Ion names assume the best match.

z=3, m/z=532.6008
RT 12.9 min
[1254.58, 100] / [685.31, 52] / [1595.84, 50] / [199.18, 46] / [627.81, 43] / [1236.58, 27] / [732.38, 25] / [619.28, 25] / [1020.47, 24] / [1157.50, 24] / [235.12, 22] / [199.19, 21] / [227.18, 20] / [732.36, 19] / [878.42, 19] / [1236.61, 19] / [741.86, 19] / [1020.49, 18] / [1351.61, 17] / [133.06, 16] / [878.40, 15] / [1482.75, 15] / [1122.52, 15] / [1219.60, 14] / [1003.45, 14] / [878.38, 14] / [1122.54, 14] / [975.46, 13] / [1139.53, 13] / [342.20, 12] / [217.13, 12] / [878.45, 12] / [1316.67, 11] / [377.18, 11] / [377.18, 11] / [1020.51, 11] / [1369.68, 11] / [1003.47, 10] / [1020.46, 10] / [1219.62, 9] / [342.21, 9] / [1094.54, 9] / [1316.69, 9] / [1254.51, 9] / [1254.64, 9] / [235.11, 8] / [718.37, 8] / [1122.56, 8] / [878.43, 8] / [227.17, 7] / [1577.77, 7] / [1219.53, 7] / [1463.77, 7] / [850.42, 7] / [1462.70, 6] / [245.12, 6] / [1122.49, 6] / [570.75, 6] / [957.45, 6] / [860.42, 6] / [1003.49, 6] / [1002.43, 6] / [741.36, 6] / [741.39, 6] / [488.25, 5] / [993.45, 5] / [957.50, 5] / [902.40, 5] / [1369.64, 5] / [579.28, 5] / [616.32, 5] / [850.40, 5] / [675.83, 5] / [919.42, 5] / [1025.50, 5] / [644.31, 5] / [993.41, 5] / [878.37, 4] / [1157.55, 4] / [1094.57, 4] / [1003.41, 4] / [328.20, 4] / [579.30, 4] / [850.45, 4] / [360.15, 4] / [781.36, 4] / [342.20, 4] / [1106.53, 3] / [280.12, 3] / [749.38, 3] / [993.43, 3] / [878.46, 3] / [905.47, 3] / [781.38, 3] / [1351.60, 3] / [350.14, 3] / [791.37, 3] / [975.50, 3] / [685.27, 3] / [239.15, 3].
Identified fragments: 133.06 y1 +N; 280.12 y2 +F; 377.18 y3 +P; 791.37 y6 +REE; 919.42 y7 +Q; 1020.47 y8 +T; 1157.55 y9 +H; 579.28 y9++; 1254.58 y10 +P; 627.81 y10++; 1369.64 y11 +D; 685.31 y11++; 1482.75 y12 +I; 741.86 y12++; 227.18 b2 +LI; 342.20 b3 +D; 1219.60 b10; 1316.67 b11 +P; 1463.77 b12 +F; 732.36 b12++; 360.15 y3-NH3; 902.40 y7-NH3; 1002.43 y8-H2O; 1003.45 y8-NH3; 1139.53 y9-H2O; 570.75 y9-NH3++; 1236.58 y10-H2O; 619.28 y10-NH3++; 1351.60 y11-H2O; 199.18 a2; 217.13 internal-PF-CO; 235.12 internal-PH; 245.12 internal-PF; 350.14 internal-DPH; 749.38 internal-PHTQRE; 1003.41 y8-H2O 13C
Hits:
  LIDPHTQREEPFN	confident, 99%
Chemical formula: C70H106N20O23
Monoisotopic mass: 1594.7740 Da
Mass error: +4.1 ppm
Bonds covered: 10 of 12
Protein: Carbohydrate sulfotransferase 11 (CHST11, Q9NPF2)
Residues: 244-256
Taxon: Homo sapiens
Order not fixed by the main ion series: R8-E10

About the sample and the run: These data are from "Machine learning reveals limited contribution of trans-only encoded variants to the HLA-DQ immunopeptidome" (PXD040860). Source species: Homo sapiens. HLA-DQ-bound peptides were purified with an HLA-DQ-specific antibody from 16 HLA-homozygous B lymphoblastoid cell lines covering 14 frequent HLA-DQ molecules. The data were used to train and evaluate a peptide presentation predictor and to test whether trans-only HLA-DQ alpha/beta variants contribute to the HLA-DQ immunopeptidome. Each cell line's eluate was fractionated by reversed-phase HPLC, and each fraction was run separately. Sample conditions: run type: fraction series; strain: IHW09093; material: HLA-homozygous B lymphoblastoid cells; medium: RPMI with 15% fetal bovine serum and sodium pyruvate; extract: HLA-DQ-bound peptides (SPVL3 antibody affinity eluate); fraction: RP-HPLC fraction 18. Peptides analyzed as is, no protease digest. Which instrument? TripleTOF 5600.